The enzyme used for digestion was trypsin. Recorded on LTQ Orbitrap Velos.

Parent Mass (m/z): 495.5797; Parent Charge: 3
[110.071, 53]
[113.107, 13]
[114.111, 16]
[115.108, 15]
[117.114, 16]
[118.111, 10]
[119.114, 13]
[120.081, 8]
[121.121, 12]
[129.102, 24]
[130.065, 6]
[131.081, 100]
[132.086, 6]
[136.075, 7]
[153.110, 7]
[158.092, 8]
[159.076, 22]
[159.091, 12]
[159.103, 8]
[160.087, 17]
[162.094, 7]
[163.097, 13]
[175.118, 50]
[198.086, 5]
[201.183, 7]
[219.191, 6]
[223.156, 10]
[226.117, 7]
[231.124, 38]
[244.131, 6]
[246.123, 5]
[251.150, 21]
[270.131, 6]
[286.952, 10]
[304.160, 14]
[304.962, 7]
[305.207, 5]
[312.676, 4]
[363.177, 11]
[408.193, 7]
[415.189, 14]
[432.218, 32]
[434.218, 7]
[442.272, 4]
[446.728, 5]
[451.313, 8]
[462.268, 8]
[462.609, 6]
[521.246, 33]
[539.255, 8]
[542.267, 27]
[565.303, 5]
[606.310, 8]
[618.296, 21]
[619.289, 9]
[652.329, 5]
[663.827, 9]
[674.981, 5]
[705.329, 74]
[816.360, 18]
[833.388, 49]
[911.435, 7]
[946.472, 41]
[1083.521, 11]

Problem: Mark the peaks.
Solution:
110.071 imm H
131.081 a2
132.086 a2 13C
158.092 y1-17
159.076 b2
159.091 imm W
175.118 y1
223.156 HL-28 internal
251.150 HL internal
270.131 b5^2
304.160 y2
408.193 y6-18^2
415.189 y3-17
432.218 y3
434.218 b8^2
521.246 b5-18
539.255 b5
542.267 y8^2
606.310 y9^2
618.296 y4
663.827 y10^2
705.329 y5
816.360 y6-17
833.388 y6
946.472 y7
1083.521 y8

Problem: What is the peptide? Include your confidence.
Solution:
* SADKHLQSWQER (confidence 99%)

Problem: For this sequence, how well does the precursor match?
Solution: The deviation from the calculated m/z of 495.5795 is +0.3 ppm.

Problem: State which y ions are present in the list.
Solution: y1, y2, y3, y4, y5, y6, y7, y8, y9 and y10.